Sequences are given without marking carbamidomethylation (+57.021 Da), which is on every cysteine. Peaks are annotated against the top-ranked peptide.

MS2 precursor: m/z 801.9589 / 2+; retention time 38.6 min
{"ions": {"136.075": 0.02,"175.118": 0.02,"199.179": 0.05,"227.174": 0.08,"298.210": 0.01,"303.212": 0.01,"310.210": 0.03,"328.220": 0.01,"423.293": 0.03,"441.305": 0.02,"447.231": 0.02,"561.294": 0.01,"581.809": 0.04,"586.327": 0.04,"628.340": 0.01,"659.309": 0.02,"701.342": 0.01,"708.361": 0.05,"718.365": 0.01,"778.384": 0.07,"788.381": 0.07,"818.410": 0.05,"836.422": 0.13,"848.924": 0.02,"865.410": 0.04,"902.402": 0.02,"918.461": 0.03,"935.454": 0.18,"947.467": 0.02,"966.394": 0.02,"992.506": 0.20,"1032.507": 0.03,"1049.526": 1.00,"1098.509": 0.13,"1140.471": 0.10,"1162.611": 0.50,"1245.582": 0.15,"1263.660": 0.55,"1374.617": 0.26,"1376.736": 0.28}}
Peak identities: y1 +R (175.118), y2 +K (303.212), y4 +EE (561.294), y5 +F (708.361), y6 +Q (836.422), y8 +GV (992.506), y9 +G (1049.526), y10 +L (1162.611), y10(2+) (581.809), y11 +T (1263.660), y12 +L (1376.736), b2 +LL (227.174), b4 +LT (441.305), y6-H2O (818.410), y7-NH3 (918.461), y9-NH3 (1032.507), b4-H2O (423.293), a2 (199.179), int(LLT-H2O) (310.210), int(LLT) (328.220)
Candidate: LLLTLGGVQFEEKR
Match probability: 99%
Modifications: none
Molecular formula: C73H123N19O21
Monoisotopic mass: 1601.9141 Da
Explained intensity: 72%
Cleavages seen: 10 of 13
Observed mass: 1601.903 Da
Residues whose order the peaks leave open: G7-V8

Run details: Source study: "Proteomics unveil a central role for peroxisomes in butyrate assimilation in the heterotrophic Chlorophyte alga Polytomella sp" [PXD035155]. Origin (species): Polytomella sp. SAG 198.80. The study asks which metabolic pathways let the non-photosynthetic green alga Polytomella sp. assimilate butyrate, a volatile fatty acid found in dark fermentation effluents. Cells were grown on acetate or butyrate at 1 gC/L, sampled in exponential phase and compared by label-free quantitative proteomics, with three biological replicates per carbon source. Enzymatic digestion was performed using trypsin. These spectra were measured on Q Exactive HF.